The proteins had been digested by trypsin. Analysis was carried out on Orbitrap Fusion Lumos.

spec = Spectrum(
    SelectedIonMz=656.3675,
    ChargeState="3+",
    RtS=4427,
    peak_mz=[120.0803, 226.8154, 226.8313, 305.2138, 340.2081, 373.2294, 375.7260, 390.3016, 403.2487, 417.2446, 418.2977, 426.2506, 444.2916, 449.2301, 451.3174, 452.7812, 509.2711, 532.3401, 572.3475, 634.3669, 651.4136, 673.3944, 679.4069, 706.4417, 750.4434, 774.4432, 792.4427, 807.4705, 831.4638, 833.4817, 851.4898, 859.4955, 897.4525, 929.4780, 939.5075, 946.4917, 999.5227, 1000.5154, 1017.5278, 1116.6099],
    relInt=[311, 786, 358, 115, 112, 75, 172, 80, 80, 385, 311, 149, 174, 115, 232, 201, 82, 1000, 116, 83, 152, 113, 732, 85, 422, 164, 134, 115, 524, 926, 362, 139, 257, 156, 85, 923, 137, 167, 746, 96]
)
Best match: [+304.2071]-INFATVAN[+0.9840]GTTQGLVR [confident]
Modified residues: a TMTpro tag on the N-terminus and deamidation on N8
Calculated monoisotopic mass: 1966.0808 Da
Intensity explained: 65%
Bond coverage: 12 of 15
Source protein: Cell wall surface anchor family protein (Bd0705, Q6MPY3)
Peaks accounted for: 444.2916 (y4), 572.3475 (y5), 673.3944 (y6), 774.4432 (y7), 831.4638 (y8), 946.4917 (y9), 1017.5278 (y10), 509.2711 (y10++), 418.2977 (b1), 532.3401 (b2), 679.4069 (b3), 750.4434 (b4), 851.4898 (b5), 999.5227 (y10-H2O), 833.4817 (b5-H2O), 390.3016 (a1), 651.4136 (a3), 120.0803 (imm F), 305.2138 (tag ion)